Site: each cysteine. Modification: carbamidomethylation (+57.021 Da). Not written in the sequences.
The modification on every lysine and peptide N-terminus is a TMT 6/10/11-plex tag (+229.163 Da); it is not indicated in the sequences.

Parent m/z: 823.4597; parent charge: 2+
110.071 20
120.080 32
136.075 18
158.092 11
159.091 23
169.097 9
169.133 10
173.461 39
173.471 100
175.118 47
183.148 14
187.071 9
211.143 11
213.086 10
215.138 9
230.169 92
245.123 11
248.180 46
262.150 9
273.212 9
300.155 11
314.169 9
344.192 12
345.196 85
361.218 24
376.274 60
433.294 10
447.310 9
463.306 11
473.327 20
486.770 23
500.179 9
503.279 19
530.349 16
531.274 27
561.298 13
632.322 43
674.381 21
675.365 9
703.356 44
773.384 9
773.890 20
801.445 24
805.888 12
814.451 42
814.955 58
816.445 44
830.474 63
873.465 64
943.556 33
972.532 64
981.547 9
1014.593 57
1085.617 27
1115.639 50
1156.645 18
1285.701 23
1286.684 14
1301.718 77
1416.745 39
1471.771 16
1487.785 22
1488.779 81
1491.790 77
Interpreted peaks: y1-NH3+ at 158.092, immonium W at 159.091, y1+ at 175.118, tag ion at 230.169, y2-NH3+ at 245.123, y2+ at 262.150, int AEV at 300.155, int LAE at 314.169, y3-NH3+ at 344.192, b1+ at 345.196, y3+ at 361.218, a2+ at 503.279, b2+ at 531.274, y5+ at 561.298, b3+ at 632.322, y6+ at 674.381, a4+ at 675.365, b4+ at 703.356, p-H2O++ at 814.451, p-H2O++ M+1 at 814.955, b5+ at 816.445, y8+ at 830.474, b6+ at 873.465, y9+ at 943.556, b7+ at 972.532, y10+ at 1014.593, b8+ at 1085.617, y11+ at 1115.639, b9+ at 1156.645, b10+ at 1285.701, y12+ at 1301.718
Peptide: DWTALGVLAEVSR (confident, 99%)
Formula: C71[13C]4H121N18[15N]O22 | Calculated mass: 1644.9038 Da | Precursor mass error: +0.6 ppm | Intensity explained: 58% | Bonds covered: 12 of 12 | Species: Chaetomium thermophilum | Precursor neutral mass: 1644.905 Da

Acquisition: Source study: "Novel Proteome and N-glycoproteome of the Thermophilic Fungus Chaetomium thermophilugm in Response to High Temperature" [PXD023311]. The origin of the sample is Thermochaetoides thermophila. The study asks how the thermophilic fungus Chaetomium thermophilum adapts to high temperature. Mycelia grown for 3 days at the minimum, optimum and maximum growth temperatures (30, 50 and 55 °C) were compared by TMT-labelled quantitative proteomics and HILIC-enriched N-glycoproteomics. Experimental condition: strain: CGMCC 3.17990; material: mycelium; medium: CCM medium; time: 3 days growth; temperature: 30, 50 and 55 °C mixed in one TMT set; fraction: 12. enzyme=trypsin. Instrument: Q Exactive Plus, HCD.